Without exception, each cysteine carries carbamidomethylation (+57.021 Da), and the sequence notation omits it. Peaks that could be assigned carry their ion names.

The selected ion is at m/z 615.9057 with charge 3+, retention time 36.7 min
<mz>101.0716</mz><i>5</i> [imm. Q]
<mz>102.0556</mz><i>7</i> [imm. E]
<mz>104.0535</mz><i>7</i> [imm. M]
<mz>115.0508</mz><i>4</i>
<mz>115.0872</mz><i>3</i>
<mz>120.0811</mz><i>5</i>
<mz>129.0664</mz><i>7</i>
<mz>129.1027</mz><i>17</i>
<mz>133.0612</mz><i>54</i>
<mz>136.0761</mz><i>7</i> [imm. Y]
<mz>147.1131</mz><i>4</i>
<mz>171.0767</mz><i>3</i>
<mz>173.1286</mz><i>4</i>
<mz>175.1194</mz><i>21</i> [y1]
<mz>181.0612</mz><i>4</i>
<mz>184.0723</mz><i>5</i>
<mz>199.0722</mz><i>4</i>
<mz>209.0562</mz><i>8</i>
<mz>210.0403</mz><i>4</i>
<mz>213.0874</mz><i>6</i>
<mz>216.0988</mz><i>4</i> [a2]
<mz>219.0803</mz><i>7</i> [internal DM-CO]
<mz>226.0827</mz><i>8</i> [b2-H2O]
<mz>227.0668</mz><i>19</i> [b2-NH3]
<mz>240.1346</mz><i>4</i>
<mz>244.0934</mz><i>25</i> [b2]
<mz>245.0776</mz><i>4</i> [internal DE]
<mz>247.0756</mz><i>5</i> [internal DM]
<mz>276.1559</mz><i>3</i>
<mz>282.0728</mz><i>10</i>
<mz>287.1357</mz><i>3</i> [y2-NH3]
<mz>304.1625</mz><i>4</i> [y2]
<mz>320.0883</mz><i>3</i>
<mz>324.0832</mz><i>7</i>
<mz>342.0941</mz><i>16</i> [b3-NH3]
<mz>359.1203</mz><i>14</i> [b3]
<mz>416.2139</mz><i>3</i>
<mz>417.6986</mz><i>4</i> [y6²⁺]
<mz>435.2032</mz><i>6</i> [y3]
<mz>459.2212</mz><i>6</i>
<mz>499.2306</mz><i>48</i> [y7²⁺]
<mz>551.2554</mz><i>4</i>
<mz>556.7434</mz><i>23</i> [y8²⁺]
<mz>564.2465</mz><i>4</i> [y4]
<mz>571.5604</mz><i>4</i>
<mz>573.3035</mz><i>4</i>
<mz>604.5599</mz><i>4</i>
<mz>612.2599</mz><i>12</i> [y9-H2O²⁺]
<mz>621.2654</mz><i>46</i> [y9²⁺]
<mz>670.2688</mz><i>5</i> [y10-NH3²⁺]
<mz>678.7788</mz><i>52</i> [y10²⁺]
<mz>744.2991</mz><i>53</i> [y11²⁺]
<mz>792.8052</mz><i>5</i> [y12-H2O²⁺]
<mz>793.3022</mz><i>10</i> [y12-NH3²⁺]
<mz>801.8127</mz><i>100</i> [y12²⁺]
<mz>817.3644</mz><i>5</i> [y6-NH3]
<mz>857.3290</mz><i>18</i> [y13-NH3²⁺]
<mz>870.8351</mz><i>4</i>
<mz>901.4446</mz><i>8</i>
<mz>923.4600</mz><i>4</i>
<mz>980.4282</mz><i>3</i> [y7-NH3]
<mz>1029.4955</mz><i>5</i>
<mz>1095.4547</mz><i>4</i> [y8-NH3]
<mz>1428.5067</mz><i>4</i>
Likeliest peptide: DQDMDEDYNREMER
Confidence: 99%
Monoisotopic mass: 1844.6941 Da
Source protein: YLP motif-containing protein 1 (YLPM1, P49750)
Location: 1271-1284
Residues the ladder does not order: D1-Q2, N9-R10

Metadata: Taxonomy: Homo sapiens. Conditions of this sample: material: bladder tissue; method: LC-MS/MS, Q Exactive HF. Protein digestion was performed with trypsin. The fragmentation method was HCD.